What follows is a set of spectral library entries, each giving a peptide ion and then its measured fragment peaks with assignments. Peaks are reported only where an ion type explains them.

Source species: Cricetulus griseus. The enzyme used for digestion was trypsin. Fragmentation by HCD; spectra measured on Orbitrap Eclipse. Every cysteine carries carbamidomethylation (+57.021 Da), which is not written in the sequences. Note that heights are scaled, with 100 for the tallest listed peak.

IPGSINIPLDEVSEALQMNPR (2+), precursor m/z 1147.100
* 175.119 , 9 y1
* 183.149 , 3 a2
* 228.135 , 4 int IN
* 242.114 , 4 int PGS
* 272.172 , 4 y2
* 327.203 , 5 a4
* 337.187 , 8 b4-H2O
* 341.220 , 3 int INI
* 355.198 , 10 b4
* 386.216 , 5 y3
* 440.287 , 5 a5
* 468.283 , 4 b5
* 469.241 , 13 int PGSIN
* 554.331 , 9 a6
* 564.316 , 4 b6-H2O
* 565.300 , 9 b6-NH3
* 582.326 , 34 b6
* 645.315 , 6 y5
* 667.415 , 15 a7
* 677.400 , 4 b7-H2O
* 678.388 , 4 b7-NH3
* 695.410 , 27 b7
* 829.435 , 6 y7
* 1045.510 , 7 y9
* 1090.557 , 3 y20++
* 1144.578 , 5 y10
* 1273.622 , 10 y11
* 1388.649 , 5 y12
* 1501.729 , 4 y13
* 1598.783 , 100 y14
* 1711.861 , 5 y15
* 1712.870 , 6 y15 M+1
* 1825.911 , 8 y16
* 1826.911 , 10 y16 M+1
Confidence: 0.99

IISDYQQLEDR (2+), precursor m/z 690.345
* 136.076 , 13 Imm-Y
* 175.119 , 18 y1
* 183.113 , 4 int IS-H2O
* 199.181 , 54 a2
* 201.124 , 8 int IS
* 227.176 , 17 b2
* 419.189 , 6 y3
* 532.274 , 7 y4
* 660.333 , 10 y5
* 788.390 , 13 y6
* 951.454 , 17 y7
* 1066.481 , 13 y8
* 1136.490 , 4 y9-NH3
* 1153.513 , 100 y9
* 1266.597 , 7 y10
Confidence: 0.99

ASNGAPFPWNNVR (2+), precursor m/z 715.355
* 175.119 , 4 y1
* 217.134 , 5 int PF-CO
* 243.109 , 4 int NGA
* 245.129 , 5 int PF
* 313.115 , 6 b4-NH3
* 330.142 , 8 b4
* 373.184 , 5 a5
* 383.168 , 5 b5-H2O
* 384.152 , 8 b5-NH3
* 393.207 , 8 y6++
* 401.179 , 6 b5
* 515.268 , 6 y8++
* 785.406 , 34 y6
* 932.474 , 5 y7
* 1029.528 , 100 y8
* 1157.586 , 4 y10
Confidence: 0.99